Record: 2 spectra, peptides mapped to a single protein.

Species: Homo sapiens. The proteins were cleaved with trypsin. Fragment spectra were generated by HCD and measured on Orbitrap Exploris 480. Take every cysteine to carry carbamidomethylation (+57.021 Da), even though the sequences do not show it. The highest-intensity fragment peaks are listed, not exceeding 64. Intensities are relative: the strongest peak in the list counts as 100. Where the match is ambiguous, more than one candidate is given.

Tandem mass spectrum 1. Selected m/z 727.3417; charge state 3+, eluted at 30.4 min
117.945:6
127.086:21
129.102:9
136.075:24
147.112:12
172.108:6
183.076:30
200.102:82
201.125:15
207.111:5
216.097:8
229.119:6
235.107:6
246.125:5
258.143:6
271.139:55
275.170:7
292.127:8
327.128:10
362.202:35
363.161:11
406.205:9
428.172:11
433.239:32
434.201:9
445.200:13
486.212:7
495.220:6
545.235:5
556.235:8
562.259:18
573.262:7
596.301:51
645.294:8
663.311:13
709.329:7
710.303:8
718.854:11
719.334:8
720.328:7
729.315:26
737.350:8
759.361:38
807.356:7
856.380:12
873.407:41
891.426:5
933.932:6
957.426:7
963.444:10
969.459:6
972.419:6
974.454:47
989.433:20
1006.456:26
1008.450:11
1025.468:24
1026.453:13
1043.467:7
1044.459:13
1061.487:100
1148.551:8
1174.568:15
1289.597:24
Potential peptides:
  AQAYQTGK(carb)DISTNYYASQK	probable
Ion assignments: 129.10 (y1-H2O), 136.08 (imm(Y)), 147.11 (y1), 172.11 (a2), 183.08 (b2-NH3), 200.10 (b2), 207.11 (internal AY-CO), 216.10 (internal TN), 229.12 (internal DI), 235.11 (internal AY), 258.14 (y2-NH3), 271.14 (b3), 275.17 (y2), 292.13 (internal YQ), 362.20 (y3), 406.21 (a4), 433.24 (y4), 434.20 (b4), 445.20 (internal TGK(carb)D), 495.22 (b9-NH3++), 545.24 (b5-NH3), 562.26 (b5), 596.30 (y5), 663.31 (b6), 720.33 (b7), 759.36 (y6), 856.38 (y7-NH3), 873.41 (y7), 891.43 (b8), 957.43 (y8-NH3), 974.45 (y8), 989.43 (b9-NH3), 1006.46 (b9), 1008.45 (b18-H2O++), 1043.47 (y9-H2O), 1044.46 (y9-NH3), 1061.49 (y9), 1174.57 (y10), 1289.60 (y11)

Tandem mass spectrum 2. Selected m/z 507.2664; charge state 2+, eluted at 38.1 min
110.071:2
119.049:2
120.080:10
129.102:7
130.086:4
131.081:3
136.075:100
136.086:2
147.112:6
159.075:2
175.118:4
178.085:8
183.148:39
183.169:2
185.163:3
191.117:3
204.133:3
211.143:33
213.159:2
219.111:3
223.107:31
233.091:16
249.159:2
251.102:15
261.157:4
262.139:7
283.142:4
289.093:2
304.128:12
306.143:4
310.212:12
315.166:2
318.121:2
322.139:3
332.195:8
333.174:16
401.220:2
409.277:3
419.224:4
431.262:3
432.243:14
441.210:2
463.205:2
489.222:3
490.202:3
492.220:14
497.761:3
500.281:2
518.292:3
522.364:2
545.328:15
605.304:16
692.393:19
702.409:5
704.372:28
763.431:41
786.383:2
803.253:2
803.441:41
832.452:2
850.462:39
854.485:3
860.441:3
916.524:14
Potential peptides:
  YSAFLVADK	confident
Ion assignments: 120.08 (imm(F)), 129.10 (y1-H2O), 130.09 (y1-NH3), 131.08 (internal SA-CO), 136.08 (imm(Y)), 147.11 (y1), 159.08 (internal SA), 185.16 (internal LV-CO), 191.12 (internal AF-CO), 213.16 (internal LV), 219.11 (internal AF), 223.11 (a2), 233.09 (b2-H2O), 251.10 (b2), 261.16 (internal FL), 262.14 (y2), 304.13 (b3-H2O), 306.14 (internal SAF), 315.17 (y3-H2O), 322.14 (b3), 332.20 (internal AFL), 333.17 (y3), 419.22 (internal SAFL), 431.26 (internal AFLV), 432.24 (y4), 545.33 (y5), 692.39 (y6), 763.43 (y7), 832.45 (y8-H2O), 850.46 (y8)

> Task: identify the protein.
Endoplasmin (HSP90B1, P14625).

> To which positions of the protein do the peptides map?
YSAFLVADK (200-208), AQAYQTGKDISTNYYASQK (664-682).

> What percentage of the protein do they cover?
The coverage comes to 28 of 803 residues, or 3%.